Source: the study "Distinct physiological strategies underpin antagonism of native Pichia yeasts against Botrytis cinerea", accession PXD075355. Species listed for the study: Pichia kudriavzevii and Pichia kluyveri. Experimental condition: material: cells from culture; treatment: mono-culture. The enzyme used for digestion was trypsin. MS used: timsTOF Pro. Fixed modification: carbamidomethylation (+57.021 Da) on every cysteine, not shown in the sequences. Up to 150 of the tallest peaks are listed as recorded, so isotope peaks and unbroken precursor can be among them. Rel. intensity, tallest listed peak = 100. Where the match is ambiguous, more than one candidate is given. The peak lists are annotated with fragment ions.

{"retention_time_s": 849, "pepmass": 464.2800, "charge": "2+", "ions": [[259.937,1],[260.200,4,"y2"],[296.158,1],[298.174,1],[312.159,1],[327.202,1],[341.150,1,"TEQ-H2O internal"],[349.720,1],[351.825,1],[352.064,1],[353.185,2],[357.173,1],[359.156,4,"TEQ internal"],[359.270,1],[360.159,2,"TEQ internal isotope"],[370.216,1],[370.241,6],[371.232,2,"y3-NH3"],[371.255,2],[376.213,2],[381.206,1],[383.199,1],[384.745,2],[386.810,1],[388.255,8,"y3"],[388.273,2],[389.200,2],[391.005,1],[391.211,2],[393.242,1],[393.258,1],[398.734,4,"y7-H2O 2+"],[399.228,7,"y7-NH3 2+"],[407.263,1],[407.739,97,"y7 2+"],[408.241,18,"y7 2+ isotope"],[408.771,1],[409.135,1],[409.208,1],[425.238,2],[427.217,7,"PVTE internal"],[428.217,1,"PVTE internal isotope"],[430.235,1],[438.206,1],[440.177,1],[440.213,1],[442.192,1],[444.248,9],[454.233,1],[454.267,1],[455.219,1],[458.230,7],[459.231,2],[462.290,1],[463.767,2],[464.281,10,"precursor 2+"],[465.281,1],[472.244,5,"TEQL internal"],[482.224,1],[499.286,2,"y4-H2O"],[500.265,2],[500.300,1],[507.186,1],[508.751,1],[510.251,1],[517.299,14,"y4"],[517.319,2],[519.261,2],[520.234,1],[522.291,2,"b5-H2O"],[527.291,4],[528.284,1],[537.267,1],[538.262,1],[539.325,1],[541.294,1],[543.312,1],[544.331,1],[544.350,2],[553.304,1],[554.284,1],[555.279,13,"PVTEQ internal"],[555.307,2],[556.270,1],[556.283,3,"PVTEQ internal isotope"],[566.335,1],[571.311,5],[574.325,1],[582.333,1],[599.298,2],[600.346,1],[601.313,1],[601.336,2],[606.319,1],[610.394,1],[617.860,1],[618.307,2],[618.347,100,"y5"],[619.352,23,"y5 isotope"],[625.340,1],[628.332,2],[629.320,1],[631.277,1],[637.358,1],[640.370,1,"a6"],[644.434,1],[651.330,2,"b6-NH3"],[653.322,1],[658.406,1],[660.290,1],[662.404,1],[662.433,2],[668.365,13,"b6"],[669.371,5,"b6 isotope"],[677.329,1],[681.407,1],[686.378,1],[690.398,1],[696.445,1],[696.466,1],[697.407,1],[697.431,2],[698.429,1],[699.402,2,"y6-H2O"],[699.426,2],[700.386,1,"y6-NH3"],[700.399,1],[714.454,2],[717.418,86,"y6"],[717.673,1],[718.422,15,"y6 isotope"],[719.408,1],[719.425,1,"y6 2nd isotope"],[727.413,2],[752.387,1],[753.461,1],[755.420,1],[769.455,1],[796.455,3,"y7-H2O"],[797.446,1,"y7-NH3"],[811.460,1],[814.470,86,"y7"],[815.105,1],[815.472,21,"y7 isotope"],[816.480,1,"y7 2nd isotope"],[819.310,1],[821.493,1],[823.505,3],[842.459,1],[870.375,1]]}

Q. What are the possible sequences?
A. IPVTEQLK
Posterior probability: 0.99

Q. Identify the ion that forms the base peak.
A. Assignment for m/z 618.347: y5, i.e. the last 5 residues (TEQLK), charge 1+.

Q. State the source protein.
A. phosphopyruvate hydratase (BOH78_3535, A0A099NYL7, Pichia kudriavzevii), residues 83 to 90 (not unique: other genes encoding it, 2).

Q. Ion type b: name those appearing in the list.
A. b6.

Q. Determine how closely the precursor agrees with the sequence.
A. The deviation from the calculated m/z of 464.2791 is +1.9 ppm.